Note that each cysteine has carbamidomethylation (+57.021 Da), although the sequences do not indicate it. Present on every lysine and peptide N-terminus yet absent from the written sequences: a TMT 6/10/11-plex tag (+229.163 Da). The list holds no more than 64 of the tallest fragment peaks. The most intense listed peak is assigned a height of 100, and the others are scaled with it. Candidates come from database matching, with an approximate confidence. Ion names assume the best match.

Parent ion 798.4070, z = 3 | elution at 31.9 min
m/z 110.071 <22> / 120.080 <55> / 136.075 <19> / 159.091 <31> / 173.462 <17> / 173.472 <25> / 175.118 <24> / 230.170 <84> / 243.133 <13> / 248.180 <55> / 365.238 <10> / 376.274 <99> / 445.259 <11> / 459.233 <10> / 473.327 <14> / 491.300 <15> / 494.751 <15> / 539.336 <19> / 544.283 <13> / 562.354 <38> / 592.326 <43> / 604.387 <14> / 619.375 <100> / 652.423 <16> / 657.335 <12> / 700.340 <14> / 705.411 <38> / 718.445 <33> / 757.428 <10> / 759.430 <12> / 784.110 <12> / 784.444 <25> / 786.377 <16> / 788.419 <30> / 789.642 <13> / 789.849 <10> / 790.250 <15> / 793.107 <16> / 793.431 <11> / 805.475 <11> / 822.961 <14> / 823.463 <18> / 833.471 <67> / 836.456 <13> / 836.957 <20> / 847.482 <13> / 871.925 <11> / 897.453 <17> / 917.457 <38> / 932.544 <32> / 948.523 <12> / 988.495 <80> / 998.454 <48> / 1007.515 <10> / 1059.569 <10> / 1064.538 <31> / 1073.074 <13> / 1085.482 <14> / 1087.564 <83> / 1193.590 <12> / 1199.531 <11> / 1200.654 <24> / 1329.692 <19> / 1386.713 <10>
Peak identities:
376.274,y1+ +K
562.354,y2+ +W
619.375,y3+ +G
718.445,y4+ +V
847.482,y5+ +E
1007.515,y6+ +C
1064.538,y7+ +G
1193.590,y8+ +E
788.419,b5+
917.457,b6+ +E
988.495,b7+ +A
1087.564,b8+ +V
1200.654,b9+ +L
1329.692,b10+ +E
1386.713,b11+ +G
1059.569,a8+
159.091,imm W
230.170,whole tag
Match: LLCGDEAVLEGCEVGWK, probability 90%
Mods: only the fixed ones | Chemical formula: C99[13C]8H171N23[15N]2O32S2 | Precursor error: -7.5 ppm | Intensity explained: 45% | Precursor neutral mass: 2392.199 Da
Looks chimeric with: SQFLQVFNNSPDETAFYR/3 at m/z 798.06, with y1+ 175.118, b2+ 445.259, b3+ 592.326, y5+ 657.335, b4+ 705.411, y6+ 786.377, b5+ 833.471, b6+ 932.544, y8+ 998.454, y9+ 1085.482, y10+ 1199.531

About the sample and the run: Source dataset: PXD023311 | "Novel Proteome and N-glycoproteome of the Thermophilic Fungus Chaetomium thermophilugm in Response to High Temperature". This sample is of Thermochaetoides thermophila origin. Enzyme used for proteolysis: trypsin. The instrument was Q Exactive Plus, and the fragmentation method was HCD.